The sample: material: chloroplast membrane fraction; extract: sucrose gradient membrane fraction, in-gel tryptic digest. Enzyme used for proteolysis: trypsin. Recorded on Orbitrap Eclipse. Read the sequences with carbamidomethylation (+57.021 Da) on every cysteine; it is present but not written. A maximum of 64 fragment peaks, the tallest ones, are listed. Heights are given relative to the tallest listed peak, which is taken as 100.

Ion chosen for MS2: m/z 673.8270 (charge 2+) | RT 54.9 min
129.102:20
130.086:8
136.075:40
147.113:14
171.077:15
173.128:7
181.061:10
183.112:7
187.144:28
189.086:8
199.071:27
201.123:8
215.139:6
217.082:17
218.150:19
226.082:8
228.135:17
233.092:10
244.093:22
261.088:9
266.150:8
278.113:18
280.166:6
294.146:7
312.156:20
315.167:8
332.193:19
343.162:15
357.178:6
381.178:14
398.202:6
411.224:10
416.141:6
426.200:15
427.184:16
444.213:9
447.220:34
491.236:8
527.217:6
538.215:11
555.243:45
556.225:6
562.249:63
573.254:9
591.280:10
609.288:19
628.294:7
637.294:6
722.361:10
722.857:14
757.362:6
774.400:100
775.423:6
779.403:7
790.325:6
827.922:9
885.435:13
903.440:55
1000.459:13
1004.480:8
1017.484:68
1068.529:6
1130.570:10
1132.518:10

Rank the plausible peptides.
ESLNEVLDDNAK [0.99]

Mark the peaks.
774.400 (y_7); 1017.484 (y_9); 562.249 (y_5); 903.440 (y_8); 555.243 (b_5-H2O); 447.220 (y_4); 199.071 (b_2-H2O); 244.093 (int NE); 129.102 (y_1-H2O); 312.156 (b_3-H2O); 332.193 (y_3); 218.150 (y_2); 217.082 (b_2); 228.135 (int LN); 427.184 (b_4-NH3); 426.200 (b_4-H2O); 343.162 (int NEV); 147.113 (y_1); 1000.459 (y_9-NH3); 885.435 (y_8-H2O); 1130.570 (y_10); 573.254 (b_5); 444.213 (b_4); 201.123 (y_2-NH3); 189.086 (a_2); 315.167 (y_3-NH3); 130.086 (y_1-NH3); 226.082 (int NE-H2O); 357.178 (int LNE); 556.225 (b_5-NH3); 416.141 (int DDNA)

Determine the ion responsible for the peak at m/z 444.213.
The peak at m/z 444.213 is b_4: the first 4 residues (ESLN), charge 1+.

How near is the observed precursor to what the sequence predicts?
Theoretical m/z = 673.8253, thus error = +2.5 ppm.